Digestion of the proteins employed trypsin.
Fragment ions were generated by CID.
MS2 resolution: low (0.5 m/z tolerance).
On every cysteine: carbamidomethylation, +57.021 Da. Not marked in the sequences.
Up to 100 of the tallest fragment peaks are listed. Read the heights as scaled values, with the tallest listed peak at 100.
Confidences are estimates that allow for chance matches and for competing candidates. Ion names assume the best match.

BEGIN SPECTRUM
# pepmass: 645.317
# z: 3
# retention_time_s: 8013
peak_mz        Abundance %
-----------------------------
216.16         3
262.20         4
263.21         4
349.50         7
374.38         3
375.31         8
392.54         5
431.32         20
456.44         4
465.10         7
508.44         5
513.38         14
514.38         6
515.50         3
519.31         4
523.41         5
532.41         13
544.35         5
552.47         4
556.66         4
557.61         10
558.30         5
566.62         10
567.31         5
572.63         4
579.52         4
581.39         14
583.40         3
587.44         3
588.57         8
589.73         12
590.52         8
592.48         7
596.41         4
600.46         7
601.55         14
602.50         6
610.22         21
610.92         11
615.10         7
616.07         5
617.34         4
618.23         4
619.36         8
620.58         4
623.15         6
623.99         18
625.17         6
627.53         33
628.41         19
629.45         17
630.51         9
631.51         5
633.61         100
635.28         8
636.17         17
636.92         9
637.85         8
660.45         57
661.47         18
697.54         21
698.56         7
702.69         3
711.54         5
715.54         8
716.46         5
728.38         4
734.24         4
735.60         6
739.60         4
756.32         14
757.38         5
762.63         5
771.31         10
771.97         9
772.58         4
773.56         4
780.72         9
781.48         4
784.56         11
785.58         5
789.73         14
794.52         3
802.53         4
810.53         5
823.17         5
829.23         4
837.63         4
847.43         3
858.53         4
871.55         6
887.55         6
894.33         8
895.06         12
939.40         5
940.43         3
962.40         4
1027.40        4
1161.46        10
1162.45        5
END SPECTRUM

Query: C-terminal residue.
Lysine, symbol K.

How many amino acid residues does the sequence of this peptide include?
Length: 16 residues.

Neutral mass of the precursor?
Mass (neutral) 1932.929 Da, computed as (m/z − 1.00728) × 3.

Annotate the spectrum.
456.44 [y4], 465.10 [b4], 508.44 [y9++], 513.38 [y5], 581.39 [b9++], 589.73 [y10++], 610.22 [b5-H2O], 660.45 [y6], 661.47 [y6 isotope], 756.32 [b6], 757.38 [b6 isotope], 771.31 [y13++], 773.56 [y7], 887.55 [y8], 894.33 [b15++], 1161.46 [b9], 1162.45 [b9 isotope]

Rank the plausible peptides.
YDDAYQYQNIFGPLVK
Conf.: 0.99

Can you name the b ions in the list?
b4, b6, b9 and b15.

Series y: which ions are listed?
y4, y5, y6, y7, y8, y9, y10 and y13.

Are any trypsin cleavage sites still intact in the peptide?
It has none.